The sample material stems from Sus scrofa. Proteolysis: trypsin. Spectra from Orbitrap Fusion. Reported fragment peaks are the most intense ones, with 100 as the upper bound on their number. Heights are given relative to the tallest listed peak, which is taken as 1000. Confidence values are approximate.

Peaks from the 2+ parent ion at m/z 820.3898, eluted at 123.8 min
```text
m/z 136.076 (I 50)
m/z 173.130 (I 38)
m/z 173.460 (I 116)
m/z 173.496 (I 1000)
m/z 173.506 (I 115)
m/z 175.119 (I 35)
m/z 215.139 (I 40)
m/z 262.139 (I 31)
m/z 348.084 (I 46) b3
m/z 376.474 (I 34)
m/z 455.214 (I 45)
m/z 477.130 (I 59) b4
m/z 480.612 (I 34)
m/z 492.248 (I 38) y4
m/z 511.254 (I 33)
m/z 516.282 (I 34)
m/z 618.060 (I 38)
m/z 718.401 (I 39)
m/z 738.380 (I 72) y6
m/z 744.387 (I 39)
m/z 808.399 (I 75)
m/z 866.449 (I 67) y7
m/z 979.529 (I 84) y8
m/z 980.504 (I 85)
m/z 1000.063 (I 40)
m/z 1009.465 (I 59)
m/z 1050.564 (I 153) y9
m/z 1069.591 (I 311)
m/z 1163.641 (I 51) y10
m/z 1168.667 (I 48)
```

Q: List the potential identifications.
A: {"C[+58.0055]GEEIAIQFVDMVK": "near certain"}

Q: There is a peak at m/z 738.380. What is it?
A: The m/z 738.380 peak is y6, meaning the last 6 residues (FVDMVK), charge 1+.